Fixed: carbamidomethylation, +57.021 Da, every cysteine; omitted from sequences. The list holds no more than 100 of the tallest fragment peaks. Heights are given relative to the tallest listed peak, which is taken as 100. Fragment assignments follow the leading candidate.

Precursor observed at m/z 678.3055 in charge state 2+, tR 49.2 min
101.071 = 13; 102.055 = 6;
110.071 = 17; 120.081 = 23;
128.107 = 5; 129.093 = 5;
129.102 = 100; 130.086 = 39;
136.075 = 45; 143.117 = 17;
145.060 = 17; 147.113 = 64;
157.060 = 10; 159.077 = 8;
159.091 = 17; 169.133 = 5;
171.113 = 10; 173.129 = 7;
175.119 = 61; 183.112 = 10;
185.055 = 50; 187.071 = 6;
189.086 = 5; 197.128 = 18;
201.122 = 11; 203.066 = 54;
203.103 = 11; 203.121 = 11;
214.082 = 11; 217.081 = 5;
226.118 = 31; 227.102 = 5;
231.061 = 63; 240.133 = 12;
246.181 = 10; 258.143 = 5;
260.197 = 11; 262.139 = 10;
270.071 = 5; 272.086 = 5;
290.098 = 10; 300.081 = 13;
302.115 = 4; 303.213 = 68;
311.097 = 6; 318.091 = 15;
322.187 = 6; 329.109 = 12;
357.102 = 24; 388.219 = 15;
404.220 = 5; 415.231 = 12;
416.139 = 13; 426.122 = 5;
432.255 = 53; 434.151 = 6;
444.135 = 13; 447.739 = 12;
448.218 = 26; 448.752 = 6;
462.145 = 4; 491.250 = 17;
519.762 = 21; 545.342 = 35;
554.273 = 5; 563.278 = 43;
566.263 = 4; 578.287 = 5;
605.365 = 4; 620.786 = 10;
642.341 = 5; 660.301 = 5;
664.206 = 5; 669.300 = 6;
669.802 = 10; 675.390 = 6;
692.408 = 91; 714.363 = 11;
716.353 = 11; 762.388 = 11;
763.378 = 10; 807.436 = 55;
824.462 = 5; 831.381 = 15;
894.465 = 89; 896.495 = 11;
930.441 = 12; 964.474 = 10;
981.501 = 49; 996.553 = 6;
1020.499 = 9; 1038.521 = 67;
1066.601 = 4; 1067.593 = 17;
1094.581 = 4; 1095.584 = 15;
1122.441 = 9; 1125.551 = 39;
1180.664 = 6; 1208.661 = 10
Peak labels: 175.119 = y1+ +R; 303.213 = y2+ +K; 432.255 = y3+ +E; 545.342 = y4+ +I; 692.408 = y5+ +F; 807.436 = y6+ +D; 404.220 = y6++; 894.465 = y7+ +S; 447.739 = y7++; 981.501 = y8+ +S; 491.250 = y8++; 1038.521 = y9+ +G; 519.762 = y9++; 1125.551 = y10+ +S; 563.278 = y10++; 620.786 = y11++ +D; 231.061 = b2+ +DD; 318.091 = b3+ +S; 462.145 = b5+ +GS; 664.206 = b7+ +SD; 415.231 = y3-NH3+; 675.390 = y5-NH3+; 964.474 = y8-NH3+; 1020.499 = y9-H2O+; 554.273 = y10-H2O++; 300.081 = b3-H2O+; 357.102 = b4-H2O+; 444.135 = b5-H2O+; 203.066 = a2+; 290.098 = a3+; 434.151 = a5+; 669.300 = p-H2O++; 669.802 = p-NH3++; 145.060 = int(SG); 240.133 = int(EK-H2O); 258.143 = int(EK); 102.055 = imm. E; 120.081 = imm. F
Match: DDSGSSDFIEKR (0.99)
Theoretical neutral mass: 1354.6001 Da
Error: -2.7 ppm
Explained intensity: 55%
Cleavages seen: 11 of 11
Neutral mass: 1354.596 Da
Residues whose order the peaks leave open: none

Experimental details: The sample derives from Mytilus edulis. The sample: material: digestive gland mitochondria; extract: phosphoprotein enrichment; treatment: hypoxia-reoxygenation (10 min anoxia, 15 min reoxygenation). Proteolytic enzyme: trypsin. Acquisition instrument: Q Exactive.